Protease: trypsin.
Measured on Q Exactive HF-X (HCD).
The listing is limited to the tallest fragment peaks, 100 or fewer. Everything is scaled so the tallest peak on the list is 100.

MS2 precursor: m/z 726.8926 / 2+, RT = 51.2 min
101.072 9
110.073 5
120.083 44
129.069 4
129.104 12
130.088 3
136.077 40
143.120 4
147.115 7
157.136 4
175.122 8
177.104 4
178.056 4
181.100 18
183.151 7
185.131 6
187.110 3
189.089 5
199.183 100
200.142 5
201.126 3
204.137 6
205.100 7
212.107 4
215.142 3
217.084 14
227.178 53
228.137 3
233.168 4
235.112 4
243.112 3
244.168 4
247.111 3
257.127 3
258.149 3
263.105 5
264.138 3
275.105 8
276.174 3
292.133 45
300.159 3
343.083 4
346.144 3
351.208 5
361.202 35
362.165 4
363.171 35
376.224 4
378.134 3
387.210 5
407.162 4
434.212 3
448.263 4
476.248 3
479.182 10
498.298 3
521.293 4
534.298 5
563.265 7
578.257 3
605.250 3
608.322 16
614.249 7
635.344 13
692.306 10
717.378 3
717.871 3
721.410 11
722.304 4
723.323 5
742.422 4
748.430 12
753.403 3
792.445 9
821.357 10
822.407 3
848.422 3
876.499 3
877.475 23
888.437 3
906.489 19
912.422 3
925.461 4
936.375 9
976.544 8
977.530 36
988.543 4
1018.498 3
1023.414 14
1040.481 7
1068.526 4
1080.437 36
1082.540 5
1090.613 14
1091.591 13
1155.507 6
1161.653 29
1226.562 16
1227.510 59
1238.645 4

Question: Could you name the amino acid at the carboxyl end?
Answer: Arginine (R)

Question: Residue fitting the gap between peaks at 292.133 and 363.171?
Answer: Taking the difference yields 71.038, in agreement with alanine (A), residue mass 71.037.

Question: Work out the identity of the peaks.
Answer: 175.122 is y1, 521.293 is y4, 608.322 is y5, 721.410 is y6, 361.202 is y6²⁺, 792.445 is y7, 906.489 is y8, 977.530 is y9, 1090.613 is y10, 1161.653 is y11, 292.133 is b2, 363.171 is b3, 275.105 is b2-NH3, 346.144 is b3-NH3, 264.138 is a2, 257.127 is internal-ANA, 101.072 is imm. Q, 120.083 is imm. F, 136.077 is imm. Y

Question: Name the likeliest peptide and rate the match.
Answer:
1) YQAIANAISAQFR (very high, 99%)
Likely co-fragmented peptide: TDFDVELTSAGTAK (2+, m/z 727.86): 147.115 is y1, 217.084 is b2, 376.224 is y4, 479.182 is b4, 534.298 is y6, 635.344 is y7, 748.430 is y8, 877.475 is y9, 976.544 is y10, 1238.645 is y12